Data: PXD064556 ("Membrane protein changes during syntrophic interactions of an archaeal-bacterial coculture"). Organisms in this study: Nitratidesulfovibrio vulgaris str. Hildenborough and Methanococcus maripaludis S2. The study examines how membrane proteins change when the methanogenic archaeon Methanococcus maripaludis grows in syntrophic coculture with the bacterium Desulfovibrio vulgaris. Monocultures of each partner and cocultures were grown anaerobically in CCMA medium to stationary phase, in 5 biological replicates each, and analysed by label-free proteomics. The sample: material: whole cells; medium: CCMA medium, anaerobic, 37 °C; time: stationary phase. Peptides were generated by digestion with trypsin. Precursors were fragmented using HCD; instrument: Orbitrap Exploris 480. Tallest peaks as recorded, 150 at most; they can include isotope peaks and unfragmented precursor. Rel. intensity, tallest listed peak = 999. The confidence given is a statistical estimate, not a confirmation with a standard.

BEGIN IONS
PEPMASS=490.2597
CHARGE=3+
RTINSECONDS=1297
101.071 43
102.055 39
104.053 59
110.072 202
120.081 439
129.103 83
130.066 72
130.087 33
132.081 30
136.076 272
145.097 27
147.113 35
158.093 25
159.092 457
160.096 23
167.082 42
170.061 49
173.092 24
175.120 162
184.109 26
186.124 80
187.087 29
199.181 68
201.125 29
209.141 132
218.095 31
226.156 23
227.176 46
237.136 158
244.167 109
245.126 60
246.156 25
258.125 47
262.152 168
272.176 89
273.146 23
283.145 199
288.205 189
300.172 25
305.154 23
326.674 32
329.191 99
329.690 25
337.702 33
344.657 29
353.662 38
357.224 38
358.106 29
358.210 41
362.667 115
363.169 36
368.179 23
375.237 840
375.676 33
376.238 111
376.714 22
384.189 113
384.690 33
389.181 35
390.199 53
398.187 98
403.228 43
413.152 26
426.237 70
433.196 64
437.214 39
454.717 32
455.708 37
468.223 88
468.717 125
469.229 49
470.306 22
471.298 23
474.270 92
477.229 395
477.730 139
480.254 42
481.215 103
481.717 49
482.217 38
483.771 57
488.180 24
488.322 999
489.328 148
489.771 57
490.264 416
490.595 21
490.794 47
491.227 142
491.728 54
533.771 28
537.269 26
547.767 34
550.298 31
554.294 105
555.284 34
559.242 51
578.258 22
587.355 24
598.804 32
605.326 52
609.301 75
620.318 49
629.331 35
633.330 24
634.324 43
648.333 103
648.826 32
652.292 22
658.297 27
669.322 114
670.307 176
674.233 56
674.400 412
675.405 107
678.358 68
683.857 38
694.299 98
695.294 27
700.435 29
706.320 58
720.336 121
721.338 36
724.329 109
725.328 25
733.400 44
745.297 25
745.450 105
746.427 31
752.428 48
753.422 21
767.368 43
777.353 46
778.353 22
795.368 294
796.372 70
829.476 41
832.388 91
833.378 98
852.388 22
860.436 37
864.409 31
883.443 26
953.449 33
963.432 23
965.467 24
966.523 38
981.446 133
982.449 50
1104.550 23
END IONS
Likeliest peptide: HVKDEDAWILSR
Estimated confidence: 99%
Mods: none
Elemental formula: C65H101N19O20
Theoretical neutral mass: 1467.7470 Da
Intensity explained: 47%
Bond coverage: 9 of 11
Source protein: Isoleucine--tRNA ligase (ileS, Q6LX78)
Location: 677-688
Protein's organism: Methanococcus maripaludis
Order not fixed by the main ion series: H1-V2, K3-D4
Peak assignments: 488.322 = y4+; 375.237 = y3+; 159.092 = imm(W); 674.400 = y5+; 795.368 = b7+; 110.072 = imm(H); 262.152 = y2+; 175.120 = y1+; 237.136 = b2+; 489.328 = y4+ 13C; 981.446 = b8+; 209.141 = a2+; 362.667 = b6++; 376.238 = y3+ 13C; 724.329 = b6+; 675.405 = y5+ 13C; 329.191 = y5-NH3++; 398.187 = b7++; 272.176 = int. WI-CO; 609.301 = b5+; 796.372 = b7+ 13C; 199.181 = int. IL-CO; 245.126 = y2-NH3+; 706.320 = b6-H2O+; 982.449 = b8+ 13C; 258.125 = int. AW; 777.353 = b7-H2O+; 227.176 = int. IL; 767.368 = a7+; 480.254 = b4+; 358.210 = y3-NH3+; 102.055 = imm(E); 357.224 = y3-H2O+; 353.662 = b6-H2O++; 363.169 = b6++ 13C; 389.181 = b7-H2O++; 547.767 = b9++; 337.702 = y5++; 953.449 = a8+; 201.125 = int. LS; 329.690 = y5-NH3++ 13C; 300.172 = int. WI; 158.093 = y1-NH3+; 725.328 = b6+ 13C; 160.096 = imm(W) 13C; 305.154 = b5++; 471.298 = y4-NH3+; 963.432 = b8-H2O+; 778.353 = b7-H2O+ 13C; 470.306 = y4-H2O+